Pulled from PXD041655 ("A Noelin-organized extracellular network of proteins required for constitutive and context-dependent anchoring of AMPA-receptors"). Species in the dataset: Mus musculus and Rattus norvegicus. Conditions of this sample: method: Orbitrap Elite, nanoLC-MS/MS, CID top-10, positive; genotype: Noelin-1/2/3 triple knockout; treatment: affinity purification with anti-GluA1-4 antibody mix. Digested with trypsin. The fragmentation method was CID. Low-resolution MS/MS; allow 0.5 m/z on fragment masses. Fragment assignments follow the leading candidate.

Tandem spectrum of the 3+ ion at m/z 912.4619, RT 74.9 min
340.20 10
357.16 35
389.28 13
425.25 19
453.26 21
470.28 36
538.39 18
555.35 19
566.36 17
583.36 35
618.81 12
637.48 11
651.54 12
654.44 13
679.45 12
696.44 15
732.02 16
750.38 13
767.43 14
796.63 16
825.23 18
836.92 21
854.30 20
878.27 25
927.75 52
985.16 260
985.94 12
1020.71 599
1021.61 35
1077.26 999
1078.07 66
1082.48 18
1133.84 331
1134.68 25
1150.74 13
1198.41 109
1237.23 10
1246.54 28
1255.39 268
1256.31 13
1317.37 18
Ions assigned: 927.75 -> y15^2, 985.16 -> y16^2 +D, 1020.71 -> y17^2 +A, 1077.26 -> y18^2 +I, 1133.84 -> y19^2 +I, 1198.41 -> y20^2 +E, 1255.39 -> y21^2 +N, 470.28 -> b4, 583.36 -> b5 +I, 453.26 -> b4-NH3
Rank 1: LLNEIIADFDELLGEDRFQDIEK (near certain)
Modifications: none; Molecular formula: C122H191N29O42; Error: -2.3 ppm; Intensity explained: 82%; Bonds covered: 7 of 22; Measured neutral mass: 2734.364 Da